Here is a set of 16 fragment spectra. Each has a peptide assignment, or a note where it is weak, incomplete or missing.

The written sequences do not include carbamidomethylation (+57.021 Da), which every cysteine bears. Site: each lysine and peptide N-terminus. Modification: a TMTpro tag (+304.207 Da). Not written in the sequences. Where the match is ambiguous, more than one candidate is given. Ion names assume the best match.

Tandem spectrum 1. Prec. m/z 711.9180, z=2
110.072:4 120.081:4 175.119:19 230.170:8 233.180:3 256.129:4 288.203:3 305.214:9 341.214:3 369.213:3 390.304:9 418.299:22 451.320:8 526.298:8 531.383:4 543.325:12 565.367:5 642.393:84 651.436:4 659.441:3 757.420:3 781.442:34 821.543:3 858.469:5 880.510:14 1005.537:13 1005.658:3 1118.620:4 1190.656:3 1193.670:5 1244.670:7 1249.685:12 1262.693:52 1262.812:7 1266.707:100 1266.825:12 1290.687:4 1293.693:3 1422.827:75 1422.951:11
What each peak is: 120.081 [imm. F], 175.119 [y1], 256.129 [internal-PSA], 288.203 [y2], 305.214 [whole tag], 369.213 [internal-PSAL], 390.304 [a1], 418.299 [b1], 526.298 [y5-NH3], 543.325 [y5], 565.367 [b2], 642.393 [y6], 757.420 [y7], 781.442 [b4], 858.469 [y8], 880.510 [b5], 1005.537 [y9], 1422.827 [prec]
Peptide call: LFTDVPSALR (very high)
Precursor mass error: +0.8 ppm

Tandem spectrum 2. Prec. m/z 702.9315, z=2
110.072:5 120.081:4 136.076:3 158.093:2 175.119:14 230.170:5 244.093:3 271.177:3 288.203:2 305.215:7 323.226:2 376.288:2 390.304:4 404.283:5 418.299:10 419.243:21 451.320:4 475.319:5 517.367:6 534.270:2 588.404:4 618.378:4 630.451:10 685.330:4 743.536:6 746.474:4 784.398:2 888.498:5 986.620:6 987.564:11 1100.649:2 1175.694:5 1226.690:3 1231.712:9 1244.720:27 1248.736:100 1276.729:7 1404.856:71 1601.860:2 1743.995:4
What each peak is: 158.093 [y1-NH3], 175.119 [y1], 271.177 [y2-NH3], 288.203 [y2], 305.215 [whole tag], 390.304 [a1], 418.299 [b1], 419.243 [y3], 517.367 [b2], 534.270 [y4], 630.451 [b3], 743.536 [b4], 888.498 [y7], 986.620 [b6], 987.564 [y8], 1404.856 [prec]
Peptide call: IVLIQDMLR (very high)
Precursor mass error: -0.7 ppm

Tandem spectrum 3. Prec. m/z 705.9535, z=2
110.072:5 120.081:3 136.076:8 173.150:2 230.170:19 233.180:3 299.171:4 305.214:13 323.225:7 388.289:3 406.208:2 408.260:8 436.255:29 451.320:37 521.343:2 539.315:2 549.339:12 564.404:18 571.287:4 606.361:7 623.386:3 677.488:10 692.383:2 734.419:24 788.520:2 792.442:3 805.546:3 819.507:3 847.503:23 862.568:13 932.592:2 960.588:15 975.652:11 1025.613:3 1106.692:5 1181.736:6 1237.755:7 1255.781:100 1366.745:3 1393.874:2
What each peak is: 299.171 [internal-LGQ], 305.214 [whole tag], 408.260 [a1], 436.255 [b1], 451.320 [y1], 521.343 [a2], 549.339 [b2], 564.404 [y2], 606.361 [b3], 677.488 [y3], 734.419 [b4], 788.520 [y4-NH3], 805.546 [y4], 819.507 [a5], 847.503 [b5], 862.568 [y5], 932.592 [a6], 960.588 [b6], 975.652 [y6]
Peptide call: MLGQLIK (very high)
Precursor mass error: -0.1 ppm

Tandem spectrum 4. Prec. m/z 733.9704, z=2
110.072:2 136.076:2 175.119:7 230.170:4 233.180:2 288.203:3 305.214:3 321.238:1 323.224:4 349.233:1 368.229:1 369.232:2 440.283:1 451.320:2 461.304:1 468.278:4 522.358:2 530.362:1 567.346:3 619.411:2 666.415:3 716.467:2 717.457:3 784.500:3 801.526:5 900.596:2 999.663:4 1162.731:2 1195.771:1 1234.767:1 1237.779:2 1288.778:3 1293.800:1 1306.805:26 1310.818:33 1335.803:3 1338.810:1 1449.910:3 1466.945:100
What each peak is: 136.076 [imm. Y], 175.119 [y1], 305.214 [whole tag], 440.283 [a1], 468.278 [b1], 567.346 [b2], 666.415 [b3], 784.500 [y4-NH3], 801.526 [y4], 900.596 [y5], 999.663 [y6], 1195.771 [b5], 1466.945 [prec]
Peptide call: YVVPKPR (high)
Precursor mass error: -0.3 ppm

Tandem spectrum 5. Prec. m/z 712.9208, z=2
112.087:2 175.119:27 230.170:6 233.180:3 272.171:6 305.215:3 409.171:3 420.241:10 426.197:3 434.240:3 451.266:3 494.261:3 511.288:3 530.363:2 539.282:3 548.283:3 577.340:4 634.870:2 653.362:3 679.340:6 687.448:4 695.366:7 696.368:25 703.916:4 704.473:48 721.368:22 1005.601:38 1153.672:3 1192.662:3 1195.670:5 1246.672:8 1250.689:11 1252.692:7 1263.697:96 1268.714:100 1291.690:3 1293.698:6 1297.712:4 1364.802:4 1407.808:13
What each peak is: 112.087 [imm. R-NH3], 175.119 [y1], 272.171 [y2], 305.215 [whole tag], 420.241 [b1], 577.340 [b5^2], 687.448 [y3-NH3], 703.916 [prec-H2O^2], 704.473 [y3], 721.368 [b4], 1005.601 [y6], 1153.672 [b5]
Peptide call: DSVDKPR (very high)
Precursor mass error: -0.7 ppm

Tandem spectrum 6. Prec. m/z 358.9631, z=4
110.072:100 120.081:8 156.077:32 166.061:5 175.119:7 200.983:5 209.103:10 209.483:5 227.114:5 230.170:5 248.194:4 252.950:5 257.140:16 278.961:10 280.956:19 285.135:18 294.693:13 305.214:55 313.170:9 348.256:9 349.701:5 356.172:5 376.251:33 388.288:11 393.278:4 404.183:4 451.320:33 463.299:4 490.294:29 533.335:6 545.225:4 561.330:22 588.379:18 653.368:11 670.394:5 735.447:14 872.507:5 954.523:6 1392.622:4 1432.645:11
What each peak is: 110.072 [imm. H], 120.081 [imm. F], 209.103 [internal-AH], 257.140 [internal-HF-CO], 285.135 [internal-HF], 294.693 [y2^2], 305.214 [whole tag], 348.256 [a1], 349.701 [b4^2], 356.172 [internal-AHF], 376.251 [b1], 451.320 [y1], 490.294 [b2], 533.335 [a3], 561.330 [b3], 588.379 [y2], 735.447 [y3], 872.507 [y4]
Peptide call: ANAHFHK (very high)
Precursor mass error: +0.1 ppm

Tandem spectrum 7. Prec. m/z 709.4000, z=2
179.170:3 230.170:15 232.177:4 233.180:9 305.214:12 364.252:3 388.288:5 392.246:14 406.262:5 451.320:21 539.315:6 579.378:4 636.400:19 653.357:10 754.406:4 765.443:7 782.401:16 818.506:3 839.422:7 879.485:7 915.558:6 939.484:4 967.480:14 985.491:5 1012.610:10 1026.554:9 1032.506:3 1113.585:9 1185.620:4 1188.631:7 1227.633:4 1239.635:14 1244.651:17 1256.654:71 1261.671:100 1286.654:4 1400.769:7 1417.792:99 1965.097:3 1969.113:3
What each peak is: 305.214 [whole tag], 364.252 [a1], 392.246 [b1], 451.320 [y1], 539.315 [b2], 579.378 [y2], 636.400 [y3], 653.357 [b3], 754.406 [a4], 765.443 [y4], 782.401 [b4], 839.422 [b5], 879.485 [y5], 939.484 [a6], 967.480 [b6], 1026.554 [y6], 1417.792 [prec]
Peptide call: SFNEGQK (very high)
Precursor mass error: -0.3 ppm

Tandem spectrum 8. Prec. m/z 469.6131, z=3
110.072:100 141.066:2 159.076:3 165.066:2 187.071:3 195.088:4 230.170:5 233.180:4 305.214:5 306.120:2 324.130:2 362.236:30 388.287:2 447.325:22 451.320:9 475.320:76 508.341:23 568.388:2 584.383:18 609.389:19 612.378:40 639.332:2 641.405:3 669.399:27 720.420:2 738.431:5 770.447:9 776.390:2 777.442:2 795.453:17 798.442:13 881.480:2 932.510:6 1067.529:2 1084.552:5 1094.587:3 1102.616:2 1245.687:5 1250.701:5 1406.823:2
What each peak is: 110.072 [imm. H], 141.066 [internal-TG-H2O], 159.076 [internal-TG], 187.071 [internal-GE], 195.088 [internal-HG], 305.214 [whole tag], 306.120 [internal-HGE-H2O], 324.130 [internal-HGE], 362.236 [b1], 447.325 [a2], 451.320 [y1], 475.320 [b2], 508.341 [y2], 584.383 [a3], 609.389 [y3], 612.378 [b3], 641.405 [a4], 669.399 [b4], 720.420 [y4-H2O], 738.431 [y4], 770.447 [a5], 777.442 [y5-H2O], 795.453 [y5], 798.442 [b5], 881.480 [b6-H2O], 932.510 [y6], 1406.823 [prec]
Peptide call: GLHGETGK (very high)
Precursor mass error: +0.0 ppm

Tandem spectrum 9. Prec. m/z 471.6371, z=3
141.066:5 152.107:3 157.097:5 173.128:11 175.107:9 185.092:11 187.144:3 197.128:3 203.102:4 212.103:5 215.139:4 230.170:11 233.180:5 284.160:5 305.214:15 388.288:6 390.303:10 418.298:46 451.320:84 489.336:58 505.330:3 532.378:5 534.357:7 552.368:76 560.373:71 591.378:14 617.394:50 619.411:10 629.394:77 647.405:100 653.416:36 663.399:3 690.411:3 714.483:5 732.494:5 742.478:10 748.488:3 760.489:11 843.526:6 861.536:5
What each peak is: 175.107 [internal-TT-CO], 185.092 [internal-TT-H2O], 187.144 [internal-LT-CO], 197.128 [internal-LT-H2O], 203.102 [internal-TT], 215.139 [internal-LT], 305.214 [whole tag], 390.303 [a1], 418.298 [b1], 451.320 [y1], 489.336 [b2], 532.378 [a3], 534.357 [y2-H2O], 552.368 [y2], 560.373 [b3], 619.411 [a4], 629.394 [b4-H2O], 647.405 [b4], 653.416 [y3], 732.494 [a5], 742.478 [b5-H2O], 748.488 [y4-H2O], 760.489 [b5], 843.526 [b6-H2O], 861.536 [b6]
Peptide call: LAASLTTK (very high)
Precursor mass error: -0.1 ppm

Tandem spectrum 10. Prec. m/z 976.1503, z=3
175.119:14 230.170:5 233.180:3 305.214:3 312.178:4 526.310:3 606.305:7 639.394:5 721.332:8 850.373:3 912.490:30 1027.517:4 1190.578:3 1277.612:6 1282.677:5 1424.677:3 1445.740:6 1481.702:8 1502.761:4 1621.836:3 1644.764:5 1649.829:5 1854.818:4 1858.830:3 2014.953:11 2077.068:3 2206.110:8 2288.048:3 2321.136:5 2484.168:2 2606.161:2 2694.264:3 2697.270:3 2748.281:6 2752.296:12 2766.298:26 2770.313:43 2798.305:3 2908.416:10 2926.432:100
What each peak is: 175.119 [y1], 305.214 [whole tag], 312.178 [y2], 526.310 [y4], 606.305 [b3], 639.394 [y5], 721.332 [b4], 850.373 [b5], 912.490 [y8], 1027.517 [y9], 1190.578 [y10], 1277.612 [y11], 1282.677 [b6], 1424.677 [y12], 1445.740 [b7], 1481.702 [y13], 1502.761 [b8], 1621.836 [a9], 1644.764 [y14], 1649.829 [b9], 2014.953 [b12], 2077.068 [y15], 2206.110 [y16], 2288.048 [b15], 2321.136 [y17], 2484.168 [b17-H2O], 2926.432 [prec]
Peptide call: GEDDEKYGFSYDGSELTIHR (very high)
Precursor mass error: +0.4 ppm

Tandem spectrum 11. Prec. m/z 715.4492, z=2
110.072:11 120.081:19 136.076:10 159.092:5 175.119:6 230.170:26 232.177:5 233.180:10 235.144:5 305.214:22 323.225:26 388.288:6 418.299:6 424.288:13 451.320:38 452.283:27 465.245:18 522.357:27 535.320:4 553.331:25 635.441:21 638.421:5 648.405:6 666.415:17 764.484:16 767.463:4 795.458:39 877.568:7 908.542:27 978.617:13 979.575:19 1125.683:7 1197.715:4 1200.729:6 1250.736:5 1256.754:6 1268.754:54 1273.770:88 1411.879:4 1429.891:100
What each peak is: 120.081 [imm. F], 305.214 [whole tag], 424.288 [a1], 451.320 [y1], 452.283 [b1], 522.357 [y2], 535.320 [b2-H2O], 553.331 [b2], 635.441 [y3], 638.421 [a3], 648.405 [b3-H2O], 666.415 [b3], 764.484 [y4], 767.463 [a4], 795.458 [b4], 877.568 [y5], 908.542 [b5], 978.617 [y6], 979.575 [b6], 1429.891 [prec]
Peptide call: FTLELAK (low) or FTIELAK (low)
Mass alone cannot separate the I and L versions.

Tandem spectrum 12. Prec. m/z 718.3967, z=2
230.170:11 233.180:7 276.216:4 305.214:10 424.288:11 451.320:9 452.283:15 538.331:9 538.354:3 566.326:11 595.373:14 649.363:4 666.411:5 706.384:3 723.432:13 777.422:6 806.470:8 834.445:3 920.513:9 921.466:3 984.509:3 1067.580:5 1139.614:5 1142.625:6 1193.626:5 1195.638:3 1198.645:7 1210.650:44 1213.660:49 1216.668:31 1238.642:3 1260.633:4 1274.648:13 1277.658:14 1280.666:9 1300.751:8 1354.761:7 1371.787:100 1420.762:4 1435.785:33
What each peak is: 305.214 [whole tag], 451.320 [y1], 538.331 [a2], 538.354 [y2], 566.326 [b2], 595.373 [y3], 1435.785 [prec]
Peptide call: NFGSMGSK (moderate) or FNGSMGSK (very low)
The order of two neighbouring residues is in doubt.

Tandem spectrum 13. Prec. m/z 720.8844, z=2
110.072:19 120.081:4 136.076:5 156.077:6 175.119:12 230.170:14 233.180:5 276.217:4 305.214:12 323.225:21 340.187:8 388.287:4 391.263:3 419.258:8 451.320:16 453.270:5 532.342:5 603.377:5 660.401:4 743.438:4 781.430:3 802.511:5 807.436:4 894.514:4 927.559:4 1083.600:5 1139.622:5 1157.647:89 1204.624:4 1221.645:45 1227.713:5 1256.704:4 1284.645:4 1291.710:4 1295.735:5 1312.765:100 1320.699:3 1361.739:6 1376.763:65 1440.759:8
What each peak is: 175.119 [y1], 305.214 [whole tag], 391.263 [a1], 419.258 [b1], 532.342 [b2], 603.377 [b3], 660.401 [b4], 743.438 [b5-CH4SO], 807.436 [b5], 927.559 [b7-CH4SO], 1440.759 [prec]
Peptide call: NLAGM[+15.9949]IAM[+15.9949]QR (high)
Precursor mass error: -0.5 ppm

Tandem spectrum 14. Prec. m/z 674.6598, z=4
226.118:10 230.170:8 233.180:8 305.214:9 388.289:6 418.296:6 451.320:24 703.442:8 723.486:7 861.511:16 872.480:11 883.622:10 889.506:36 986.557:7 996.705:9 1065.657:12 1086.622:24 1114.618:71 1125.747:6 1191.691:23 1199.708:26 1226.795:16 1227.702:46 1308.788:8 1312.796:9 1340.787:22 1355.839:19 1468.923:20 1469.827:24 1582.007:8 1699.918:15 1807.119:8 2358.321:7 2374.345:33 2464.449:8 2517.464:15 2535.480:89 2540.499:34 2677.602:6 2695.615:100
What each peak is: 226.118 [internal-PQ], 305.214 [whole tag], 451.320 [y1], 703.442 [b3], 861.511 [a5], 872.480 [b5-NH3], 883.622 [y2], 889.506 [b5], 986.557 [b6], 996.705 [y3], 1086.622 [a7], 1114.618 [b7], 1125.747 [y4], 1199.708 [a8], 1226.795 [y5], 1227.702 [b8], 1312.796 [a9], 1340.787 [b9], 1355.839 [y6], 1468.923 [y7], 1469.827 [b10], 1582.007 [y8], 1699.918 [b12], 1807.119 [y10], 2695.615 [prec]
Peptide call: RIEGEPQIIETEIKK (very high)
Precursor mass error: -0.0 ppm

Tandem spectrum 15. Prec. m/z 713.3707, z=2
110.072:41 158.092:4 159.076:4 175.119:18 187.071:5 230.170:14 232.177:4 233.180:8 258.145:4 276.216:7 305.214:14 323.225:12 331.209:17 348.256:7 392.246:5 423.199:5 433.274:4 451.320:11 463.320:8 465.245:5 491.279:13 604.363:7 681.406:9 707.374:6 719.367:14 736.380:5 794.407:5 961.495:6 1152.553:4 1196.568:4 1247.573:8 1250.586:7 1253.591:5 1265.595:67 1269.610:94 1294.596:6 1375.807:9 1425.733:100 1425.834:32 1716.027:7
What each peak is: 158.092 [y1-NH3], 175.119 [y1], 305.214 [whole tag], 331.209 [y3], 465.245 [b1], 707.374 [b3], 719.367 [y7], 794.407 [b4], 961.495 [y9], 1152.553 [b8], 1425.733 [prec]
Peptide call: CLESATEGVR (high)
Precursor mass error: +1.0 ppm

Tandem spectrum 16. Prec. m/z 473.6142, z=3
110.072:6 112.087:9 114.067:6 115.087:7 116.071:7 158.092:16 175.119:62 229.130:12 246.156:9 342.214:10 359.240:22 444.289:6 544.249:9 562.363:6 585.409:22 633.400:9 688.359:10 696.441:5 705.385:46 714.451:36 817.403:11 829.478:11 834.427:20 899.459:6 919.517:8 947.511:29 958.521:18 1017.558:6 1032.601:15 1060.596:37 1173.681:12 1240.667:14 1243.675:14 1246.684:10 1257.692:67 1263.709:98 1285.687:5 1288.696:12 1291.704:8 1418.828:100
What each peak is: 112.087 [imm. R-NH3], 158.092 [y1-NH3], 175.119 [y1], 229.130 [y2-NH3], 246.156 [y2], 342.214 [y3-NH3], 359.240 [y3], 562.363 [a2], 585.409 [y5], 688.359 [b3-NH3], 696.441 [y6-H2O], 705.385 [b3], 714.451 [y6], 817.403 [b4-NH3], 829.478 [y7], 834.427 [b4], 919.517 [a5], 947.511 [b5], 958.521 [y8], 1032.601 [a6], 1060.596 [b6], 1173.681 [b7], 1418.828 [prec]
Peptide call: REDELILAR (very high)
Precursor mass error: -0.4 ppm

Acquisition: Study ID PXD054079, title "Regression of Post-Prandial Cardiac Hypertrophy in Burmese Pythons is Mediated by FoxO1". Sample: Python bivittatus. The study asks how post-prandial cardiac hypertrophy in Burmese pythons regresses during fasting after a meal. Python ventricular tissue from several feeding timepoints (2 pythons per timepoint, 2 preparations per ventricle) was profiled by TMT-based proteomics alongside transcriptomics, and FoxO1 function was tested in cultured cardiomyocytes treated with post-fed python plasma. The protease used was trypsin. Instrument = Q Exactive HF-X. Where isotope peaks gave a fragment's charge, it was converted to its singly charged m/z.